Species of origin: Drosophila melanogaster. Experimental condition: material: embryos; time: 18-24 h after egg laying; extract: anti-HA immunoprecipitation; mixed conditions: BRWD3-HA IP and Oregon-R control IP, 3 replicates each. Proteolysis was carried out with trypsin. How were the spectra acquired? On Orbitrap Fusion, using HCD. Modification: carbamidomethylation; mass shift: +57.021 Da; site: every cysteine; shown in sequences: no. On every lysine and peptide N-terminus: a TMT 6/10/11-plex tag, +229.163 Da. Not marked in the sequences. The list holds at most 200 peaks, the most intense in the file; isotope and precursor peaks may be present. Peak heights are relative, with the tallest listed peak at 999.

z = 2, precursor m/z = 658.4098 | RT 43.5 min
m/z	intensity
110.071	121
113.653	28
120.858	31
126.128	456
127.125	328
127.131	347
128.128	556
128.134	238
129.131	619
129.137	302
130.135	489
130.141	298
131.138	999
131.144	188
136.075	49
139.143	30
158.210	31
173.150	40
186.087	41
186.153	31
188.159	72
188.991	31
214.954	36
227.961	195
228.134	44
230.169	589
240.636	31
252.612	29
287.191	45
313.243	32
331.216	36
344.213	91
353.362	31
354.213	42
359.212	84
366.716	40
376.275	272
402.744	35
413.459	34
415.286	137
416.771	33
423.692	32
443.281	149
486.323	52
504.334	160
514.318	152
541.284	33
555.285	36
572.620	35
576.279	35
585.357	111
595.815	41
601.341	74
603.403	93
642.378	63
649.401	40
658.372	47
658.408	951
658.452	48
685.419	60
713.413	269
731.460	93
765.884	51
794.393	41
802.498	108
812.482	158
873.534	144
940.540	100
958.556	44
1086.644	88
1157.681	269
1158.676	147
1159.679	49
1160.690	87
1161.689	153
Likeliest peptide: GGVAAGAVQK (confidence 99%)
Calculated mass: 1314.8025 Da
Mass error: +1.9 ppm
Intensity explained: 78%
Cleavages seen: 9 of 9
Observed mass: 1314.805 Da
Residues the ladder does not order: none
What each peak is:
131.138,reporter
658.408,p++
129.131,reporter
230.169,tag ion
128.128,reporter
130.135,reporter
126.128,reporter
127.131,reporter
127.125,reporter
129.137,reporter
130.141,reporter
376.275,y1+
713.413,b7+
128.134,reporter
131.144,reporter
504.334,y2+
812.482,b8+
514.318,b4+
443.281,b3+
873.534,y7+
415.286,a3+
585.357,b5+
802.498,y6+
940.540,b9+
603.403,y3+
731.460,y5+
344.213,b2+
642.378,b6+
685.419,a7+
486.323,y2-H2O+
287.191,b1+
228.134,VQ internal
649.401,p-H2O++